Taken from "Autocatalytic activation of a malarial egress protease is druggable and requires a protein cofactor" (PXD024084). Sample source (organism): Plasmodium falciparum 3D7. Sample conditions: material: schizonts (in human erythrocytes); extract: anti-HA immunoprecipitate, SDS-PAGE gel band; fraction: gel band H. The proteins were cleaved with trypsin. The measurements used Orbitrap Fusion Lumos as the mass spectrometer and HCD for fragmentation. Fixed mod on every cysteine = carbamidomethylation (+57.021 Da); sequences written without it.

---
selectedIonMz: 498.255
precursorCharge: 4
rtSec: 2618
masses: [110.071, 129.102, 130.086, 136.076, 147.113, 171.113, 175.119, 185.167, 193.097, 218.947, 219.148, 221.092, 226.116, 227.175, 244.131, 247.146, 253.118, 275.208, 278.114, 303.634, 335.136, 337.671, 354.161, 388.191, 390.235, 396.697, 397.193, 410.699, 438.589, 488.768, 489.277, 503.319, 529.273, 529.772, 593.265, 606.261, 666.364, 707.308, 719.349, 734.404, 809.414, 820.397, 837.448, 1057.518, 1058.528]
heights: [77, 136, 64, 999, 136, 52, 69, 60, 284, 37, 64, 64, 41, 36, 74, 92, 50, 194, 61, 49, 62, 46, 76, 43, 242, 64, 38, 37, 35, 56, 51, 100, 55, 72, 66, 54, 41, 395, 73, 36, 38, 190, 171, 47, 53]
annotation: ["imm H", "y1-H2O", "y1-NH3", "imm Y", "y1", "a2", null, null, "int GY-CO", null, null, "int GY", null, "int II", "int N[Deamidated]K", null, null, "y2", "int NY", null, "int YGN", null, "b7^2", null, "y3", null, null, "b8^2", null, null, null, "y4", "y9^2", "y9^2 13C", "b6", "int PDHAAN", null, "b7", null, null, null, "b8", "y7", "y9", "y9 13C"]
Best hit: TPDHAANIIGYGNYIN[Deamidated]KK (confident, 98%)
Modifications: deamidation on N16; Calculated monoisotopic mass: 1988.9956 Da; Matched intensity: 79%; Measured neutral mass: 1988.991 Da; Residues whose order the peaks leave open: T1-A6, G10-Y11, G12-Y14